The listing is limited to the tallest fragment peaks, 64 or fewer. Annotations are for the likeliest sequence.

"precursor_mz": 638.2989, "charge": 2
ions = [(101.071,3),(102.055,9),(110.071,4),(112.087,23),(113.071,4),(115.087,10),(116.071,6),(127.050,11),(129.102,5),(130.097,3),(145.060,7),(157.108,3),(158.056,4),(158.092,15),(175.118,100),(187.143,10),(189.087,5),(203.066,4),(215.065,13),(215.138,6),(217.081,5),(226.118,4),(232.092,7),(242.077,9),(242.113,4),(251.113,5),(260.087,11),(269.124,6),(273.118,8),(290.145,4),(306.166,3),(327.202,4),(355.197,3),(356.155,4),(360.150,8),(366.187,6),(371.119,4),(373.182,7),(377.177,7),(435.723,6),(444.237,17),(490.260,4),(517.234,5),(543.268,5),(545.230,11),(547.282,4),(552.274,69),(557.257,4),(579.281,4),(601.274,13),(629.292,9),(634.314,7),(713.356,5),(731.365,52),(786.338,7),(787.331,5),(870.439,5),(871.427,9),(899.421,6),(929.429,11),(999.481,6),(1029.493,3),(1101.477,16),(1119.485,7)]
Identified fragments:
- imm(E), 102.055
- imm(R-NH3), 112.087
- a1, 145.060
- y1-H2O, 157.108
- y1-NH3, 158.092
- y1, 175.118
- internal-SE-CO, 189.087
- internal-SD, 203.066
- internal-SE, 217.081
- a2, 232.092
- b2-H2O, 242.077
- internal-PSG, 242.113
- b2, 260.087
- y2-NH3, 273.118
- y2, 290.145
- internal-PSGI, 355.197
- b6-H2O²⁺, 356.155
- y3-NH3, 360.150
- y7²⁺, 366.187
- b3-H2O, 371.119
- internal-SER, 373.182
- y3, 377.177
- y8-NH3²⁺, 435.723
- y8²⁺, 444.237
- y4, 490.260
- a4, 517.234
- y10-H2O²⁺, 543.268
- b4, 545.230
- y5, 547.282
- y10²⁺, 552.274
- internal-PSGISD, 557.257
- precursor-H2O²⁺, 629.292
- y6, 634.314
- y7-H2O, 713.356
- y7, 731.365
- b7, 786.338
- y8-NH3, 870.439
- a8, 871.427
- b8, 899.421
- y9-NH3, 999.481
- b10, 1101.477
Rank 1: [+57.0215]-DSERPSGISDR
Estimated confidence: moderate, 80%
Other candidates: D[+57.0215]SERPSGISDR, very low, 10%
The fragments leave the site open.
Observed mass: 1274.583 Da

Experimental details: This one is from Rattus norvegicus. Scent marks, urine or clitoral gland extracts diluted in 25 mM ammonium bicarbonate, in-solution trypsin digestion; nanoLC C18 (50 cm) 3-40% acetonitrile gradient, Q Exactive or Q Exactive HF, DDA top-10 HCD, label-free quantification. Sample conditions: method: nanoLC-MS/MS, data-dependent acquisition, label-free. The proteins underwent trypsin digestion.